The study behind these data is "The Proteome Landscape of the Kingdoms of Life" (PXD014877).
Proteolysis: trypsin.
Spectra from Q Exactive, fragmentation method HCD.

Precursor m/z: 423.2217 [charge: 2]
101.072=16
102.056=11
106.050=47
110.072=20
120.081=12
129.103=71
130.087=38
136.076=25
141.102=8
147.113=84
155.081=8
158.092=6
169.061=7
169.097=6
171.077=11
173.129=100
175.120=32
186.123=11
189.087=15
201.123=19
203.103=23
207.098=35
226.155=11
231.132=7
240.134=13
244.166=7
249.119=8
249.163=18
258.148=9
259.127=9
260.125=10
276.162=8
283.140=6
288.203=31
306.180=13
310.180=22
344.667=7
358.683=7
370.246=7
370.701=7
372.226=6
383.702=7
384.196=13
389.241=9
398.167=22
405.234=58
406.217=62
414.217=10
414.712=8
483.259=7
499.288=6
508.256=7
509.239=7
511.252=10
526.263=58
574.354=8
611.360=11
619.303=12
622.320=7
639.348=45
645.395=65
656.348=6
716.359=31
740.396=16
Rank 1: KPANDITS
Estimated probability: 95%
PTMs: none | Monoisotopic mass: 844.4290 Da | Precursor mass error: -0.2 ppm | Cleavages seen: 4 of 7 | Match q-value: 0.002 | Observed mass: 844.429 Da | Termini: one end was not made by the enzyme | Order not shown by the fragments: K1-P2, A3-D5
Peak identities: 526.263 is b5, 106.050 is y1, 639.348 is b6, 207.098 is y2, 398.167 is internal PAND, 740.396 is b7, 189.087 is y2-H2O, 226.155 is b2, 511.252 is internal PANDI, 414.217 is precursor-H2O(2+), 414.712 is precursor-NH3(2+), 508.256 is b5-H2O, 509.239 is b5-NH3, 622.320 is b6-NH3, 370.701 is b7(2+), 283.140 is internal PAN